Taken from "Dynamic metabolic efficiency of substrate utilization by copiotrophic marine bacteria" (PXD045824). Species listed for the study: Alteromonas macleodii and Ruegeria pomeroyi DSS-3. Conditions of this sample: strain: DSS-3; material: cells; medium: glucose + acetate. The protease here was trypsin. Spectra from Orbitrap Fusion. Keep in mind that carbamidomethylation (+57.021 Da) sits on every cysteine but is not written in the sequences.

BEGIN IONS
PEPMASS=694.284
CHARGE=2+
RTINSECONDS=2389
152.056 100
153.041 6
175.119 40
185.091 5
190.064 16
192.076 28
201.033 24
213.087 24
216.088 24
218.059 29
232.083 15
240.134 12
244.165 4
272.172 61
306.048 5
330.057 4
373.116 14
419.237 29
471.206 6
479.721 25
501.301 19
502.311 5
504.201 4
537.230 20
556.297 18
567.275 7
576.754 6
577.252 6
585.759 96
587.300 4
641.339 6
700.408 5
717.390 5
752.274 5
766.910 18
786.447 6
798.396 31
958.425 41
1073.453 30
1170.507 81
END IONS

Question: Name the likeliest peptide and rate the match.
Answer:
- GCPDCGGQHFPR [99%]

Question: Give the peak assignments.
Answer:
ion	m/z
y10++	585.759
y10	1170.507
y2	272.172
y8	958.425
y1	175.119
y7	798.396
y9	1073.453
y3	419.237
b2	218.059
y8++	479.721
int(PD)	213.087
y9++	537.230
y4	556.297
a2	190.064
int(CPD)	373.116
y10-NH3++	577.252
y10-H2O++	576.754
y8-NH3++	471.206
int(PD-CO)	185.091

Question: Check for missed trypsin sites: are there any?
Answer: There are none.